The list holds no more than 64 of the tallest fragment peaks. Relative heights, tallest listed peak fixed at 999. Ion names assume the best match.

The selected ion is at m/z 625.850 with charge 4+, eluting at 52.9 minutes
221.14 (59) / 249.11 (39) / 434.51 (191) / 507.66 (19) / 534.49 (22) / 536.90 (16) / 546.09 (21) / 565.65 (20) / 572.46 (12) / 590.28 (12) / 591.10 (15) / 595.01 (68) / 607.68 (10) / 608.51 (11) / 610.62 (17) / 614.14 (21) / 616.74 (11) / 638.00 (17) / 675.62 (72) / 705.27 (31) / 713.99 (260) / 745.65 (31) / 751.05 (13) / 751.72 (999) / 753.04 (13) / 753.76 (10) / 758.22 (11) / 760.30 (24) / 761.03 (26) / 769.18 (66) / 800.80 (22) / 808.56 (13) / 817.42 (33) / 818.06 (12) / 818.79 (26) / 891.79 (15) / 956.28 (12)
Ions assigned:
221.14 a2
249.11 b2
434.51 y7^2
675.62 y18^3
705.27 b19^3
713.99 y19^3
751.72 y20^3
761.03 y13^2
817.42 b15^2
Sequence: TFIDLESSSPELKADLRPLQIK, probability 0.99
Elemental formula: C112H186N28O36
Calculated monoisotopic mass: 2499.3585 Da
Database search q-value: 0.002
Protein match: Small ribosomal subunit protein eS7B (RPS7B, P48164)
Protein's organism: Saccharomyces cerevisiae
Measured neutral mass: 2499.371 Da

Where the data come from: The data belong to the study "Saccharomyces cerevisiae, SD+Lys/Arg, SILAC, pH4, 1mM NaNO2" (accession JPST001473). The sample is from Saccharomyces cerevisiae. Experimental condition: material: whole cells; medium: SD medium pH 4.0 with arginine and lysine; time: 1 h; extract: SDS-PAGE gel slice, trypsin digest; silac mix: light untreated control and heavy 1 mM NaNO2. Peptides were produced with trypsin as the protease. For these measurements the instrument was LTQ Orbitrap and fragmentation was done by CID. Fragment masses are of low resolution, good to about 0.5 m/z.